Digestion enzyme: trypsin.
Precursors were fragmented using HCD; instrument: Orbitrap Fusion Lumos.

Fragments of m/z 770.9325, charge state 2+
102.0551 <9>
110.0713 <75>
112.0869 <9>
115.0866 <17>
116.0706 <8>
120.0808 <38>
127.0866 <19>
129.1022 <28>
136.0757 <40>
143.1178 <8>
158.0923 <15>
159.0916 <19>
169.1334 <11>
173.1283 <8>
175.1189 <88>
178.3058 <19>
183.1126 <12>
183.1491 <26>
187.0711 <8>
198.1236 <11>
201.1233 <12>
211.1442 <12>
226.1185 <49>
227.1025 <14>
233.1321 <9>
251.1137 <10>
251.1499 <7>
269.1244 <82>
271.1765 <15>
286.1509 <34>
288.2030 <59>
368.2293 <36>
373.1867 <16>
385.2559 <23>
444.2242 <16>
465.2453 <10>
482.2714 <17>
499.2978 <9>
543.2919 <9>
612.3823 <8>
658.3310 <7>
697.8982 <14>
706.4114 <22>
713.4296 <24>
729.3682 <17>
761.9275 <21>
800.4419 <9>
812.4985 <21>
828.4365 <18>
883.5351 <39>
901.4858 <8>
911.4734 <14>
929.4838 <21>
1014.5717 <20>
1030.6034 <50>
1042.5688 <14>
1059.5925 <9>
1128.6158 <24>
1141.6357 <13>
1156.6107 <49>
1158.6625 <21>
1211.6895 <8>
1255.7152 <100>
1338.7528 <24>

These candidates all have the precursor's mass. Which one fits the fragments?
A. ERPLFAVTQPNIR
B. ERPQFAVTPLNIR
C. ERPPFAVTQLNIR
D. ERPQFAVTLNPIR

ERPQFAVTLNPIR, labeled D. Looking at matched b and y ions, we get 8 for A, 16 for B, 6 for C and 20 for D.

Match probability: 0.99
Interpreted peaks: 175.1189 [y1], 288.2030 [y2], 385.2559 [y3], 499.2978 [y4], 612.3823 [y5], 713.4296 [y6], 812.4985 [y7], 883.5351 [y8], 1030.6034 [y9], 1158.6625 [y10], 1255.7152 [y11], 706.4114 [y12^2+], 286.1509 [b2], 658.3310 [b5], 729.3682 [b6], 828.4365 [b7], 929.4838 [b8], 465.2453 [b8^2+], 1042.5688 [b9], 1156.6107 [b10], 158.0923 [y1-17], 271.1765 [y2-17], 368.2293 [y3-17], 482.2714 [y4-17], 1141.6357 [y10-17], 697.8982 [y12-17^2+], 269.1244 [b2-17], 911.4734 [b8-18], 102.0551 [a1], 800.4419 [a7], 901.4858 [a8], 1014.5717 [a9], 1128.6158 [a10], 761.9275 [prec-18^2+], 173.1283 [int VT-28], 183.1126 [int VT-18], 183.1491 [int PI-28], 198.1236 [int PQ-28], 201.1233 [int VT], 211.1442 [int PI], 226.1185 [int PQ], 373.1867 [int PQF], 444.2242 [int PQFA], 543.2919 [int PQFAV], 112.0869 [immonium R-17], 120.0808 [immonium F]